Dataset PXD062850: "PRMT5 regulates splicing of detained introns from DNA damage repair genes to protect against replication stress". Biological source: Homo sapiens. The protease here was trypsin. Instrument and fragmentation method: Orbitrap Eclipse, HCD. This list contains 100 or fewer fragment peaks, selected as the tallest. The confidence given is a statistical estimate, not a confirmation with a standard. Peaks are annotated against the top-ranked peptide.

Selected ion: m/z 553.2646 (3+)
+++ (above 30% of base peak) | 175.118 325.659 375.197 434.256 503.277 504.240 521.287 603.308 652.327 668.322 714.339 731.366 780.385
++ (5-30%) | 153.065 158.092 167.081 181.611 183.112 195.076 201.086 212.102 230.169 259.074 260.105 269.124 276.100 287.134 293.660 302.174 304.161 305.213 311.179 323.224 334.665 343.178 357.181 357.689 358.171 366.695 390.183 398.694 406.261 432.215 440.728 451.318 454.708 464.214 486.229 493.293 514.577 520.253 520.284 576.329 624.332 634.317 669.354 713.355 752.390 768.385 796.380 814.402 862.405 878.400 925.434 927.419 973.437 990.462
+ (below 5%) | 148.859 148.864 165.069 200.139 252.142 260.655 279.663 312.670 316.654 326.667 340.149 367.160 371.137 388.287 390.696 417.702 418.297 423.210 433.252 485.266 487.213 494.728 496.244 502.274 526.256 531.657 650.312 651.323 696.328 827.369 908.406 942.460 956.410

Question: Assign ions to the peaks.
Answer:
| m/z | ion |
|---|---|
| 158.092 | y1-NH3 |
| 175.118 | y1 |
| 201.086 | EA internal |
| 260.105 | QM internal |
| 276.100 | M[Oxidation]Q internal |
| 287.134 | y2-NH3 |
| 304.161 | y2 |
| 305.213 | tag ion |
| 357.181 | y6-H2O++ |
| 358.171 | y3-NH3 |
| 375.197 | y3 |
| 406.261 | a1 |
| 434.256 | b1 |
| 486.229 | y4-H2O |
| 487.213 | y4-NH3 |
| 493.293 | a2 |
| 503.277 | b2-H2O |
| 504.240 | y4 |
| 521.287 | b2 |
| 603.308 | y5 |
| 650.312 | b3-H2O |
| 668.322 | b3 |
| 713.355 | y6-H2O |
| 714.339 | y6-NH3 |
| 731.366 | y6 |
| 768.385 | a4 |
| 796.380 | b4 |
| 862.405 | y7 |
| 927.419 | b5 |
| 973.437 | y8-NH3 |
| 990.462 | y8 |

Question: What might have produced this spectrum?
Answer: [TMTpro]-ESM[Oxidation]QMQVEAER
Match confidence: 0.98

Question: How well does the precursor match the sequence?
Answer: Taking 553.2663 as the calculated m/z, the error equals -3.1 ppm.

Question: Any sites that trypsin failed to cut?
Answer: The peptide contains none.